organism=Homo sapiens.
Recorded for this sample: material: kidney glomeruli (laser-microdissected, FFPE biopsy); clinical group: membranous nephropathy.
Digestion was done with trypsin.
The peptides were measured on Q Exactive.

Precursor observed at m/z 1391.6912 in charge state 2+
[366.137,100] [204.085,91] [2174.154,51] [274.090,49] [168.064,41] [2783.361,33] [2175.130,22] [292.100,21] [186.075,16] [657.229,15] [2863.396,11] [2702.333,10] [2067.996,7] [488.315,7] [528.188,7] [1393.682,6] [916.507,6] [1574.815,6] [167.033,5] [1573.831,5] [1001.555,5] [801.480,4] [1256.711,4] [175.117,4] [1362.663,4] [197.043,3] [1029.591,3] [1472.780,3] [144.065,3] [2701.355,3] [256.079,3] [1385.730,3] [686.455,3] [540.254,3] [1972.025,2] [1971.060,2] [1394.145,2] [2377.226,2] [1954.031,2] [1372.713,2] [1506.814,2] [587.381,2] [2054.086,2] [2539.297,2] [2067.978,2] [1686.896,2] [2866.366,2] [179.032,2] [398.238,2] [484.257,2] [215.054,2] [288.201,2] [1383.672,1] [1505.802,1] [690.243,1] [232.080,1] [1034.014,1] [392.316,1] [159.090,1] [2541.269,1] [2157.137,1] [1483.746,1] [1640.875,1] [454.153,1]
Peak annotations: 1574.82 -> y13, 175.12 -> y1, 1362.66 -> y11, 540.25 -> y4, 484.26 -> b4-H2O, 1034.01 -> y18^2
Sequence: [Carbamidomethyl]-IMSLVDPNHSGLVTFQAFIDFMSR
Confidence: speculative
Also possible: VM[Oxidation]NSTAISLQWNRVYSDTVQGQLR - speculative
Different peptides fit this precursor.
Precursor neutral mass: 2781.368 Da